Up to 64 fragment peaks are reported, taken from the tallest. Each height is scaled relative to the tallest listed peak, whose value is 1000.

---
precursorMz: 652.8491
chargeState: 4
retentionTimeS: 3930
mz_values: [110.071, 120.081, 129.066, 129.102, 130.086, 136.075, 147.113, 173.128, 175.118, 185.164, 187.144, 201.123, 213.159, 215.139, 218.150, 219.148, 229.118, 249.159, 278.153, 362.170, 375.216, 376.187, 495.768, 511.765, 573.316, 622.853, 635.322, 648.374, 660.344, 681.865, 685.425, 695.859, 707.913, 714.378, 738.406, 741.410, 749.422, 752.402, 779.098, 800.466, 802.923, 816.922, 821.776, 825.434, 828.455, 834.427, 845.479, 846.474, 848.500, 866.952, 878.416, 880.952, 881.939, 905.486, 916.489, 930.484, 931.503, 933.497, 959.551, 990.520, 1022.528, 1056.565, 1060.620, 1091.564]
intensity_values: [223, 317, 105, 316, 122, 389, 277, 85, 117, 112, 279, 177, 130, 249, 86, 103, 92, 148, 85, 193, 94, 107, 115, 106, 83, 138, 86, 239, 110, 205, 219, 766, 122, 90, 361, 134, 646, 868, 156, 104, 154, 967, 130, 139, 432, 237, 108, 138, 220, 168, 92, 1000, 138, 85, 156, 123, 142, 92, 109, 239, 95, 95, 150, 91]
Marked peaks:
y1 147.113
y2 218.150
y6 648.374
y7 749.422
y7 2+ 375.216
y15 2+ 845.479
b10 2+ 660.344
b11 2+ 695.859
b12 2+ 752.402
b13 2+ 816.922
b14 2+ 880.952
b15 2+ 930.484
y1-H2O 129.102
y1-NH3 130.086
y2-NH3 201.123
y7-CH4SO 685.425
b2-NH3 2+ 120.081
immonium Y 136.075
Likeliest peptide: VRYLEEERPFAIEQVTGM(ox)LLAK, 90%
PTMs: oxidation on M18
Formula: C117H190N30O35S
Monoisotopic mass: 2607.3731 Da
Precursor mass error: -2.2 ppm
Share of listed intensity explained: 50%
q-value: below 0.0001
Measured neutral mass: 2607.367 Da

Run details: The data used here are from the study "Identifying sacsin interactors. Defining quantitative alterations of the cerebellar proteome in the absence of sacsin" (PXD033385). Organisms in this study: Homo sapiens and Mus musculus. The sample: strain: C57BL/6; material: cerebellum; genotype: wild type; extract: whole tissue lysate (8 M urea); method: Orbitrap Exploris 480. The digestion used trypsin. The fragmentation method was HCD.